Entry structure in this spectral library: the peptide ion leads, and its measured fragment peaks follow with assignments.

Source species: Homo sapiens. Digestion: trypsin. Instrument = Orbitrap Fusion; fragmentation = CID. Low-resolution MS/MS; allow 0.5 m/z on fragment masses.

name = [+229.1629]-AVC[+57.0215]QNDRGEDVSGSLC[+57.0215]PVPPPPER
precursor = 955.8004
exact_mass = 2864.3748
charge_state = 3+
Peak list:
(438.27 2)
(498.29 3) = y4
(537.38 3) = b7++
(595.34 3) = y5
(630.28 3) = b9++
(630.94 3)
(639.76 2)
(652.03 3)
(675.33 4) = y6-NH3
(688.06 48)
(692.35 20) = y6
(693.34 7) = y6 M+1
(737.60 4)
(789.39 2)
(791.50 2) = y7
(809.52 3) = b13++
(843.86 4)
(844.88 3)
(853.07 9) = b14++
(888.33 15) = y8
(889.38 8) = y8 M+1
(895.83 5)
(900.78 7)
(902.60 3)
(909.40 6) = b15++
(910.28 3)
(915.10 9)
(917.29 15) = b6
(918.33 13)
(919.77 6)
(922.79 16)
(923.87 100)
(925.62 8)
(927.27 2)
(928.32 3)
(929.22 5)
(934.71 6)
(938.26 3)
(944.13 5)
(975.48 24) = y18++
(989.58 19) = b16++
(992.21 4)
(993.23 4)
(1037.72 2)
(1038.49 3)
(1048.27 5)
(1049.29 3)
(1073.66 13) = b7
(1078.92 4)
(1087.66 32) = b18++
(1089.44 2) = y20++
(1122.42 2)
(1233.97 5)
(1283.39 8)
(1318.80 4)
(1346.41 8) = b23++
(1347.88 3)
(1354.37 2)
(1355.26 9)
(1356.41 19) = b10-H2O
(1392.63 3) = y13
(1491.77 16) = y14
(1492.80 12) = y14 M+1
(1493.83 4)
//
P(correct): 99%

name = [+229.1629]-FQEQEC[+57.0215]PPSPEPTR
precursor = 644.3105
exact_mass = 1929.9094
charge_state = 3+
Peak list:
(300.27 3)
(373.31 7) = y3
(376.41 5)
(381.93 3)
(432.00 4)
(437.06 3)
(440.93 100) = y8++
(446.33 20) = b5++
(454.91 18)
(480.94 7)
(492.64 2)
(501.30 4)
(505.32 5) = b2
(508.33 4)
(511.99 2)
(514.21 5)
(517.50 3)
(520.94 11) = y9++
(526.41 15) = b6++
(529.50 5)
(536.25 3)
(545.29 2)
(558.42 3)
(573.35 5)
(593.11 4)
(599.33 12) = y5
(600.48 5) = y5 M+1
(608.50 4)
(611.92 17)
(613.27 5)
(614.06 5)
(617.19 4)
(622.65 23)
(624.52 7)
(626.28 8)
(627.68 5)
(628.66 6)
(629.60 5)
(630.41 5)
(631.39 3)
(632.81 10)
(634.21 5) = b3
(635.37 10)
(666.93 4)
(686.27 3) = y6
(688.48 4)
(721.79 4)
(762.34 8) = b4
(779.89 5)
(783.35 13) = y7
(784.43 3) = y7 M+1
(787.48 4)
(815.91 4)
(851.39 3)
(862.48 3)
(878.44 3)
(880.22 42) = y8
(881.37 8) = y8 M+1
(886.90 15)
(888.60 27)
(891.21 11) = b5
(892.35 3) = b5 M+1
(1051.19 40) = b6
(1052.38 14) = b6 M+1
//
P(correct): 99%

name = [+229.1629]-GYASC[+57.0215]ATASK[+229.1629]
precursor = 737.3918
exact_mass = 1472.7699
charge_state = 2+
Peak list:
(230.36 9)
(376.29 14) = y1
(422.28 9) = a2
(450.24 12) = b2
(463.34 16) = y2
(521.31 16) = b3
(534.35 14) = y3
(548.78 7)
(608.28 16) = b4
(620.82 12)
(630.25 7)
(632.17 6)
(635.31 13) = y4
(649.32 8)
(655.27 7)
(658.89 7)
(664.32 13)
(673.36 17)
(675.02 7)
(675.88 12)
(679.39 7)
(684.05 85)
(686.50 7)
(691.04 6)
(691.78 11)
(693.06 17)
(695.34 9)
(696.10 10)
(697.08 7)
(699.36 7)
(701.66 52)
(702.71 9)
(704.34 8)
(705.71 100)
(707.48 10)
(709.12 14)
(709.99 10)
(710.76 14)
(711.68 8)
(713.09 10)
(714.69 38)
(715.97 50)
(717.08 11)
(719.13 34)
(719.92 29)
(721.95 38)
(724.34 39)
(725.37 40)
(728.36 95) = prec-H2O++
(768.21 9) = b5
(839.43 12) = b6
(866.46 14) = y6
(940.24 13)
(953.34 24)
(970.21 8)
(1011.30 11)
(1024.45 21) = y8
(1098.49 7) = b9
(1244.36 10)
(1315.48 11)
(1316.48 28)
(1317.47 23)
(1318.46 21)
(1319.43 17)
//
P(correct): 99%

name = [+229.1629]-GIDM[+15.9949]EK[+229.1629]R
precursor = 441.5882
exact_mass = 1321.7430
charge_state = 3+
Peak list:
(266.77 9) = y2++
(372.89 12)
(387.37 1)
(391.80 2)
(404.89 15) = y4++
(409.68 1)
(411.40 1)
(414.50 1)
(419.76 3)
(420.36 100)
(421.39 4)
(432.55 3)
(435.75 3) = prec-H2O+++
(515.33 11) = b3
(516.40 1) = b3 M+1
(542.96 1)
(551.22 1)
(552.21 1)
(574.88 4) = b6++
(582.97 2)
(583.94 4)
(727.27 1)
//
P(correct): 90%

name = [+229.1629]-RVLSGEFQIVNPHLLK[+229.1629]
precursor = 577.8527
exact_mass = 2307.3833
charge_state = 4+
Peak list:
(207.14 6)
(235.28 4)
(363.37 4)
(370.42 9) = y4++
(375.25 5)
(376.21 21) = y1
(377.35 4) = y1 M+1
(410.02 4)
(418.88 19) = y5++
(420.63 3)
(436.49 8) = b6++
(446.26 3)
(447.03 8)
(453.87 4)
(475.92 6)
(488.28 3)
(489.37 53) = y2
(490.43 6) = y2 M+1
(502.62 3)
(503.53 7)
(507.90 3)
(509.88 7)
(518.08 4)
(524.26 4)
(525.40 3)
(533.62 3)
(535.66 3)
(540.06 4)
(542.63 4)
(549.41 6)
(554.91 20)
(556.49 6)
(557.66 3)
(560.43 65)
(562.81 6)
(564.07 23)
(566.13 7)
(568.65 5)
(569.71 30) = b13+++
(598.41 3) = b3
(601.35 4)
(602.44 36) = y3
(603.48 7) = y3 M+1
(607.52 23) = b14+++
(613.91 3)
(622.82 7)
(630.51 40) = b9++
(637.37 3)
(645.11 7)
(645.92 4)
(647.93 3)
(679.94 33) = b10++
(718.80 7)
(725.40 7)
(726.27 6)
(727.70 4)
(728.50 4)
(737.11 100) = b11++
(739.40 5) = y4
(785.69 5)
(836.45 4) = y5
(854.15 4)
(892.34 3)
(893.62 3)
//
P(correct): 99%